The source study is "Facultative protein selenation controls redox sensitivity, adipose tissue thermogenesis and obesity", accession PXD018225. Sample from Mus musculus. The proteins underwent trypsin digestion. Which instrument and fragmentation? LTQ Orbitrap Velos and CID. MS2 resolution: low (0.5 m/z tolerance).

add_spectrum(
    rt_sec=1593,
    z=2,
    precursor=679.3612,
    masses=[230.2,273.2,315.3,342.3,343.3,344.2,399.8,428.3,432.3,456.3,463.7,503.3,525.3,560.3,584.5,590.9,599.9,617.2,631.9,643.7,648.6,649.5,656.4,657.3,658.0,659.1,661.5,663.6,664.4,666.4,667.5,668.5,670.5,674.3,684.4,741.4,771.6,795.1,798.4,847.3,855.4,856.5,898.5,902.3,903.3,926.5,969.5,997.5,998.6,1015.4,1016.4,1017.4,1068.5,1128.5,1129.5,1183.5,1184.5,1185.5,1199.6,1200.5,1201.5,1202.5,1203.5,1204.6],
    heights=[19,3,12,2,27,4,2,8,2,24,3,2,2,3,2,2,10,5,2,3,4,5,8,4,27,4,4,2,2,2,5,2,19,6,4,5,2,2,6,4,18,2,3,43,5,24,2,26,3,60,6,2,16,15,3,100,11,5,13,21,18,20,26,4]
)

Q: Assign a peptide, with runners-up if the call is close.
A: (tmt)-LLC(nem)GGGAAADR
Confidence: almost certain, 99%

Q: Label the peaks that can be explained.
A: 315.3 is a1, 343.3 is b1, 428.3 is a2, 432.3 is y4, 456.3 is b2, 503.3 is y5, 560.3 is y6, 617.2 is y7, 656.4 is a3, 666.4 is b3-H2O, 670.5 is precursor-H2O++, 674.3 is y8, 684.4 is b3, 741.4 is b4, 798.4 is b5, 855.4 is b6, 856.5 is b6 isotope, 898.5 is a7, 902.3 is y9, 903.3 is y9 isotope, 926.5 is b7, 969.5 is a8, 997.5 is b8, 998.6 is b8 isotope, 1015.4 is y10, 1016.4 is y10 isotope, 1068.5 is b9, 1183.5 is b10, 1184.5 is b10 isotope

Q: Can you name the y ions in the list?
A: y4, y5, y6, y7, y8, y9 and y10.

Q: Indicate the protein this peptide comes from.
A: Aldehyde dehydrogenase, mitochondrial (Aldh2, P47738), residues 386 to 396.

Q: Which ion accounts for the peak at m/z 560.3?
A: You are looking at y6 at m/z 560.3, which corresponds to the last 6 residues (GAAADR), charge 1+.

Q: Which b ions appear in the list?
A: b1, b2, b3, b4, b5, b6, b7, b8, b9 and b10.